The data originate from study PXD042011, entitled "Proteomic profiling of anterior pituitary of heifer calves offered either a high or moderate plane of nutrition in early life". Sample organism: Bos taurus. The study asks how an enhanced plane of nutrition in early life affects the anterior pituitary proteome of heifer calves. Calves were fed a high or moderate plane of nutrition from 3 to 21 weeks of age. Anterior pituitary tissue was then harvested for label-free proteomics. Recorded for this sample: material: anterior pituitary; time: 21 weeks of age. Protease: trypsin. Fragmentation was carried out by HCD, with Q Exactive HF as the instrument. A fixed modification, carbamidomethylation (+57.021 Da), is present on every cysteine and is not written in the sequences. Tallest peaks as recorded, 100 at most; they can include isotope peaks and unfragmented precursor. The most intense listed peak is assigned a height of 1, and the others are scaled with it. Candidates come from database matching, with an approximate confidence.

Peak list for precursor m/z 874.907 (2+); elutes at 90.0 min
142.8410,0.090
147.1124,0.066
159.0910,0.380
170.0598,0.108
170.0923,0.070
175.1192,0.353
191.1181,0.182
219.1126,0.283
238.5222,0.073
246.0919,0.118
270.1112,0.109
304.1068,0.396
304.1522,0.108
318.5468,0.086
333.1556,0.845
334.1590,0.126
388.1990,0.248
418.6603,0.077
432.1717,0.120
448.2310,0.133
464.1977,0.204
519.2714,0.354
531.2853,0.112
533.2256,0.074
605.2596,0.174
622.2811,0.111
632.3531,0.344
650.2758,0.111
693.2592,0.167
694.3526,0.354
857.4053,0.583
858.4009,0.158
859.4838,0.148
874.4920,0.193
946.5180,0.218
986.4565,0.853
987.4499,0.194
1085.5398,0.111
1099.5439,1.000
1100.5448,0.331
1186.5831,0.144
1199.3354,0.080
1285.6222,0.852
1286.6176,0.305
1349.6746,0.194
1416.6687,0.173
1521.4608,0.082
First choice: FANMWLEYYNLER
Probability: 99%
Modified residues: none
Explained intensity: 59%
Cleavages seen: 8 of 12
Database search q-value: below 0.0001
Order not shown by the fragments: F1-A2, E7-Y8, N10-E12
Matched peaks:
- immonium W, 159.0910
- y1, 175.1192
- a2, 191.1181
- b2, 219.1126
- internal NM, 246.0919
- b3, 333.1556
- b3 isotope, 334.1590
- internal NMW, 432.1717
- b4, 464.1977
- y4, 531.2853
- a5, 622.2811
- b5, 650.2758
- y5, 694.3526
- y7, 986.4565
- y8, 1099.5439
- y8 isotope, 1100.5448
- y9, 1285.6222
- y9 isotope, 1286.6176
- y10, 1416.6687